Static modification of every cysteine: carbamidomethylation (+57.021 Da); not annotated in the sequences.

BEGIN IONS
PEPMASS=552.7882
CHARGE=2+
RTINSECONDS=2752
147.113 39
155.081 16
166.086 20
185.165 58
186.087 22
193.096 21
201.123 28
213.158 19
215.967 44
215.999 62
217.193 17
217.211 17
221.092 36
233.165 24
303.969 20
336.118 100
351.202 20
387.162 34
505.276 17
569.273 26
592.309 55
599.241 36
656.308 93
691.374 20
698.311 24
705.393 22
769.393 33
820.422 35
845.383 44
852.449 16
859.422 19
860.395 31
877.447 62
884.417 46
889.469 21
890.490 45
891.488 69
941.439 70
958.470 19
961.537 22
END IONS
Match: RDDPDVFLK
Certainty: firm, 98%
Also possible: none found
Modifications: none
Elemental formula: C49H77N13O16
Monoisotopic mass: 1103.5611 Da
Precursor mass error: +0.7 ppm
Matched intensity: 20%
Cleavages seen: 5 of 8
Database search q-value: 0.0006
Source protein: SH2 domain-containing protein 1A (SH2D1A, Q3ZBB1)
Location: 118-126
Species: Bos taurus
Observed mass: 1103.562 Da
Order not fixed by the main ion series: R1-D3, P4-D5
Ions assigned: 147.113: y1, 351.202: y6-NH3^2, 387.162: b3, 599.241: b5, 698.311: b6, 845.383: b7, 941.439: b8-NH3, 958.470: b8

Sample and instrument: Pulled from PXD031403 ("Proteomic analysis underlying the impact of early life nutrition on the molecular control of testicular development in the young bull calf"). Sampled organism(s): Bos taurus. Digestion: trypsin. Run on Q Exactive, fragmented with HCD.